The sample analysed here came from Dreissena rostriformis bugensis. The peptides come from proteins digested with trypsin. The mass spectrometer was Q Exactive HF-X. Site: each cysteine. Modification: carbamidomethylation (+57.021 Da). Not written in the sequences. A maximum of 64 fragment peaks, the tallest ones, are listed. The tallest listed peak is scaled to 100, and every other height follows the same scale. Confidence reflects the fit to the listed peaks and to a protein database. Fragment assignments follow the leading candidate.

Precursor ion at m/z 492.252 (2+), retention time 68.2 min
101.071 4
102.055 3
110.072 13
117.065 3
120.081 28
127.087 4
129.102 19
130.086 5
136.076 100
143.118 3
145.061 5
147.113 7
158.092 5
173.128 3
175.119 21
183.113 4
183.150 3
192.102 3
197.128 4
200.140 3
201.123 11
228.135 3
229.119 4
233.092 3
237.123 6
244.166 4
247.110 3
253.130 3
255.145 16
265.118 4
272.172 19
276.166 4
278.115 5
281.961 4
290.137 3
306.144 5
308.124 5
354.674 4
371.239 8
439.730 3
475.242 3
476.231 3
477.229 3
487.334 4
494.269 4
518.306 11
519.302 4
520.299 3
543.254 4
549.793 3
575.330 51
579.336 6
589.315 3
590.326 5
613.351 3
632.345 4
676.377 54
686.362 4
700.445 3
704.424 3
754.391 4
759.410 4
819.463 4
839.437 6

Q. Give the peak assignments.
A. y1 +R at 175.119; y2 +P at 272.172; y3 +V at 371.239; y4 +F at 518.306; y5 +G at 575.330; y6 +T at 676.377; y7 +Y at 839.437; b2 +SG at 145.061; b3 +Y at 308.124; y1-NH3 at 158.092; y2-NH3 at 255.145; y8-H2O++ at 439.730; a2 at 117.065; int(VP) at 197.128; int(YT-CO) at 237.123; int(YT-H2O) at 247.110; int(YT) at 265.118; int(TGF) at 306.144; immonium F at 120.081; immonium Y at 136.076

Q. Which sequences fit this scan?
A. SGYTGFVPR
Probability: 0.99

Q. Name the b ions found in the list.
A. b2 and b3.

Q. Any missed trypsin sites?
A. No.

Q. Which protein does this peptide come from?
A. Ciliary microtubule inner protein 2A-C-like domain-containing protein (DPMN_148280, A0A9D4FAJ7, Dreissena polymorpha), residues 204 to 212.

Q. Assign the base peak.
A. The peak at m/z 136.076 is immonium Y: the immonium ion of tyrosine.